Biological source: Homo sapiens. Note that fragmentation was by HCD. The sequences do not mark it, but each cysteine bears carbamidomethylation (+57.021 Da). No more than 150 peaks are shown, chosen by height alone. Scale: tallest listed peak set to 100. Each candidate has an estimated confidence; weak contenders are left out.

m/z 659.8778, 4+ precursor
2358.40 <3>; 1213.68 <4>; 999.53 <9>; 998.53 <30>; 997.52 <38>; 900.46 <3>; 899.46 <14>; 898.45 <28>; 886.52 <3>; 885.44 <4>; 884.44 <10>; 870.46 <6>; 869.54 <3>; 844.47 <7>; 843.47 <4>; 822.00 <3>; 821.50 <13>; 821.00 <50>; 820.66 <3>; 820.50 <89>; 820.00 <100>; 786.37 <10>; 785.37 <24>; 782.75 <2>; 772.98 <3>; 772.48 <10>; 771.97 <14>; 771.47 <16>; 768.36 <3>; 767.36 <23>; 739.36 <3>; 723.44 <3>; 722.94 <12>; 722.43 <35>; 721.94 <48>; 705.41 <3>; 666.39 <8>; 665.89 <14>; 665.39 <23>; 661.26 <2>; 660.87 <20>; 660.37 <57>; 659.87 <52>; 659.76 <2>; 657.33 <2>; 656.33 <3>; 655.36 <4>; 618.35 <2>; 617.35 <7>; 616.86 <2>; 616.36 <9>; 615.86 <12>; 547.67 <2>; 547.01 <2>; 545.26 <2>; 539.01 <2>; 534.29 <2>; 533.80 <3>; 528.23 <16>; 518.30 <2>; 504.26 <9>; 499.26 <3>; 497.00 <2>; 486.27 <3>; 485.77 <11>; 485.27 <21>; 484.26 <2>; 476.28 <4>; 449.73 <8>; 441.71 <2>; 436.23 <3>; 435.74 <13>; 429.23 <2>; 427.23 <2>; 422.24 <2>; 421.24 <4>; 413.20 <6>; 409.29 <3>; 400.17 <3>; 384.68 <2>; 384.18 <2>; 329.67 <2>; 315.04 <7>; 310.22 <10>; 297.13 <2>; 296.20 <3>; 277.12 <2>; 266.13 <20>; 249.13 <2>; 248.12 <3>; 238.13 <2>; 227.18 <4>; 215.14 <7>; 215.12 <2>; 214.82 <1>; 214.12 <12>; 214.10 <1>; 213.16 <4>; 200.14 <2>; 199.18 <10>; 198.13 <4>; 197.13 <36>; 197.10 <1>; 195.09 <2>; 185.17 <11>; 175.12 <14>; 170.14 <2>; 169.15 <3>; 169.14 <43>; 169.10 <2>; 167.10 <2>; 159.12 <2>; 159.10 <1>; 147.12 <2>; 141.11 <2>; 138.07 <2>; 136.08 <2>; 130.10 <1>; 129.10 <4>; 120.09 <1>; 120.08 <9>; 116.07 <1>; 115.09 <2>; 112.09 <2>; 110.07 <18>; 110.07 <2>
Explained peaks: [(110.07, "immonium H"), (112.09, "immonium R-NH3"), (116.07, "y2-NH3²⁺"), (120.08, "immonium F"), (238.13, "a3"), (248.12, "b3-H2O"), (266.13, "b3"), (296.20, "VPV internal"), (310.22, "IVP internal"), (384.18, "b7-H2O²⁺"), (400.17, "HFD internal"), (409.29, "IVPV internal"), (413.20, "b4"), (449.73, "b8²⁺"), (476.28, "y4"), (499.26, "b9²⁺"), (528.23, "b5"), (656.33, "b6"), (657.33, "b6 M+1"), (767.36, "b7-H2O"), (785.37, "b7"), (786.37, "b7 M+1"), (870.46, "a8"), (898.45, "b8"), (899.46, "b8 M+1"), (900.46, "b8 M+2"), (997.52, "b9"), (998.53, "b9 M+1"), (999.53, "b9 M+2")]
Hits:
1) AGHFDKEIVPVLVSTRKGLIEVKT (90%)
Monoisotopic mass: 2635.5061 Da
Mass error: -9.1 ppm
Taxon: Homo sapiens
Residues the ladder does not order: A1-H3, P10-I20, E21-T24